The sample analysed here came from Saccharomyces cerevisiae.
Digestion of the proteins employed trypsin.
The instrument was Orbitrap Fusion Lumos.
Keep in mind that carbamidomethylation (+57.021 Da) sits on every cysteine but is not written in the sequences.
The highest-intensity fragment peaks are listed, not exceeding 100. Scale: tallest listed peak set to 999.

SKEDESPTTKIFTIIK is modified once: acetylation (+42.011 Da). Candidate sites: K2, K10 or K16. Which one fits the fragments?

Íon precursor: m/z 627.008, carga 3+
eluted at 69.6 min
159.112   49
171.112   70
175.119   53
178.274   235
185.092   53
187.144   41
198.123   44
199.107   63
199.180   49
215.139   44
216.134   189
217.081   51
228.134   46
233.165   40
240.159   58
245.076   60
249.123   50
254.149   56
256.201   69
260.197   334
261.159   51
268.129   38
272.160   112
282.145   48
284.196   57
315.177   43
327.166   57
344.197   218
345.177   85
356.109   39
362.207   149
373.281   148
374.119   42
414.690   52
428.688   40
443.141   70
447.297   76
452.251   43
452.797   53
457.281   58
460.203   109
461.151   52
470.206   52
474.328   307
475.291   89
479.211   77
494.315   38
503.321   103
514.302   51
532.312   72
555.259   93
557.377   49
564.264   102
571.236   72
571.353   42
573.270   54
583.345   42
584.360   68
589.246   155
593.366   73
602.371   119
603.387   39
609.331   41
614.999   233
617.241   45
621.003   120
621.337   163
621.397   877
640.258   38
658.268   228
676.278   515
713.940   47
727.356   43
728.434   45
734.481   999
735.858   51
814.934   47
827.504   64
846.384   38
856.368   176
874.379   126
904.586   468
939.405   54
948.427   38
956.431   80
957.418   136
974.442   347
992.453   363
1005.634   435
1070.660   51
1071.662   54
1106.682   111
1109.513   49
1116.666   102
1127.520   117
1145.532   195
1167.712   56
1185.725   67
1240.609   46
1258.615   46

The observation of y2 at 260.197, y5 at 621.397 and y6 at 734.481 is consistent with K10 and inconsistent with K16. Modification at K10 explains b6 at 676.278, y7 at 904.586 and y8 at 1005.634; modification at K2 does not. K10 carries the modification: SKEDESPTTK(ac)IFTIIK.

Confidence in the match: high
Fragment assignments:
mz,ion
185.092,SP internal
187.144,y3^2
198.123,b2-18
199.107,b2-17
215.139,TI internal
216.134,b2
217.081,ES internal
233.165,IF-28 internal
245.076,ED internal
249.123,FT internal
254.149,TK(ac)-18 internal
256.201,K(ac)I-28 internal
260.197,y2
261.159,IF internal
272.160,TK(ac) internal
284.196,K(ac)I internal
327.166,b3-18
344.197,IFT-18 internal
345.177,b3
356.109,EDE-18 internal
362.207,IFT internal
373.281,y3
374.119,EDE internal
428.688,b8-18^2
452.797,y7^2
460.203,b4
461.151,EDES internal
474.328,y4
475.291,IFTI internal
479.211,b9-18^2
494.315,y8-18^2
503.321,y8^2
532.312,TK(ac)IF internal
564.264,b10-18^2
571.236,b5-18
573.270,b10^2
583.345,PTTK(ac)I internal
589.246,b5
593.366,y10-18^2
602.371,y10^2
603.387,y5-18
621.003,p-18^3
621.337,p-17^3
621.397,y5
658.268,b6-18
676.278,b6
734.481,y6
846.384,a8
856.368,b8-18
874.379,b8
904.586,y7
957.418,b9-18
1005.634,y8
1106.682,y9
1127.520,b10-18
1145.532,b10
1185.725,y10-18
1240.609,b11-18
1258.615,b11